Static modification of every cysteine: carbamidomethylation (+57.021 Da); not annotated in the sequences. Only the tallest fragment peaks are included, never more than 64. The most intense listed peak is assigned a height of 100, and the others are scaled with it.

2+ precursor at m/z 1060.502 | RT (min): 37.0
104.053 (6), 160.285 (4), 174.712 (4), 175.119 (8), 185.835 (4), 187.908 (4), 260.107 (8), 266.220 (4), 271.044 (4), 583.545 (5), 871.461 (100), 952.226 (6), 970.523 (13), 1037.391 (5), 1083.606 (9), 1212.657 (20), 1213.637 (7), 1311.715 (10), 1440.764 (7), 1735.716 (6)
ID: MQSGEM[+15.9949]EVELVPQGTLAER
P(correct): 0.85
Runners-up: M[+15.9949]QSGEMEVELVPQGTLAER, probability 0.05
The fragments leave the site open.
Modifications: oxidation on M6; Chemical formula: C87H146N24O33S2; Calculated monoisotopic mass: 2118.9926 Da; Share of listed intensity explained: 80%; Observed mass: 2118.989 Da; Order not shown by the fragments: M1-Q2, S3-M6, P12-E18
Matched peaks for the leading candidate:
* 175.12 = y1
* 871.46 = y8
* 970.52 = y9
* 1083.61 = y10
* 1212.66 = y11
* 1311.72 = y12
* 1440.76 = y13
* 260.11 = b2
* 1037.39 = b9
* 104.05 = Imm-M

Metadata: The digest was prepared with trypsin. Mass spectrometer: Q Exactive HF. Fragmentation method: HCD.